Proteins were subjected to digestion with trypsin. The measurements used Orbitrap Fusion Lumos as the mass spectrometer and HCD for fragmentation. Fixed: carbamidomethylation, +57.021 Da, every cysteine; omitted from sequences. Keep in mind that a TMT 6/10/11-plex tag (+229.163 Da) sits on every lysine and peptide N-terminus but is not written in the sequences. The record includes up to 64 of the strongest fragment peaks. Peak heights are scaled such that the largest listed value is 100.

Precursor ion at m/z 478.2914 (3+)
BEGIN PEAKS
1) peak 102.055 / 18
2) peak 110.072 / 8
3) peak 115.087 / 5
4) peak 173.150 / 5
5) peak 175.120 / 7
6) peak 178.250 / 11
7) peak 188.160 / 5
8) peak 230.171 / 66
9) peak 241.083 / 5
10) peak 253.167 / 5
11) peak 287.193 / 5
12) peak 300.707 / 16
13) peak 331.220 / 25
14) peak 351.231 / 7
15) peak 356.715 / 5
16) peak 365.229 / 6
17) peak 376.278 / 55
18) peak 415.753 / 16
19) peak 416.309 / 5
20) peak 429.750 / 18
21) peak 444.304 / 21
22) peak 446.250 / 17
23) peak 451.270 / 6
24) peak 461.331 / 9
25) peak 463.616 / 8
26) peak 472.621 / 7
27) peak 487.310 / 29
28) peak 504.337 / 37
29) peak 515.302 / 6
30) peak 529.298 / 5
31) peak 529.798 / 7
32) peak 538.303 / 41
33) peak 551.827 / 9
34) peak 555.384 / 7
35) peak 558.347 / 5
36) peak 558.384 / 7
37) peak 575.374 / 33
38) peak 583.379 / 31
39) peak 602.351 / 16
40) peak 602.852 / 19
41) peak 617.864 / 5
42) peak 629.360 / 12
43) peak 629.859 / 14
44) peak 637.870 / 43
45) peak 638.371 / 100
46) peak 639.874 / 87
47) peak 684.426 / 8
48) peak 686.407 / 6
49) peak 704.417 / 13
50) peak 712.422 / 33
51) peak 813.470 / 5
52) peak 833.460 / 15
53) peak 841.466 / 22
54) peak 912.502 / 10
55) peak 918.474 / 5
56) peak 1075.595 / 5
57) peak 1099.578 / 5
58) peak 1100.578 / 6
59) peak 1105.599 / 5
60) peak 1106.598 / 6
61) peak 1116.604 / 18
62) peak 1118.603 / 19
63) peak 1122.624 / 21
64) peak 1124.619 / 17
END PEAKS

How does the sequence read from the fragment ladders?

In neutral form, the 3+ precursor at m/z 478.2914 has a mass of 1431.852 Da.

y ladder from the C-terminus, baseline water + proton = 19.018:
y1 376.278: +357.260 = K(+229.16)
y2 504.337: +128.059 = Q
y3 575.374: +71.037 = A
y4 704.417: +129.043 = E
y5 833.460: +129.043 = E
Gap from the last y ion to MH+: 599.40 = residues left unassigned

In the b series, reading runs from the N-terminus and begins at a proton (1.007):
b1 331.220: +330.213 = T with the terminal +229.16
b2 444.304: +113.084 = L/I

Across the two ladders, b 444.304 to the complement of y 833.460: 156.10 = R

Result: TLREEAQK, 1431.845 Da (calculated). These steps cannot tell L from I.

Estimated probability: 99%
Assignments: y1 at 376.28; y2 at 504.34; y3 at 575.37; y4 at 704.42; y5 at 833.46; y7(2+) at 551.83; b1 at 331.22; b2 at 444.30; b3(2+) at 300.71; b4(2+) at 365.23; b5(2+) at 429.75; b7(2+) at 529.30; y2-17 at 487.31; y3-17 at 558.35; y4-18 at 686.41; b3-17 at 583.38; b4-17 at 712.42; b4-17(2+) at 356.72; b5-17 at 841.47; b6-17 at 912.50; a2 at 416.31; precursor-17(3+) at 472.62; imm. E at 102.06; cleaved tag at 230.17; b7(2+) isotope at 529.80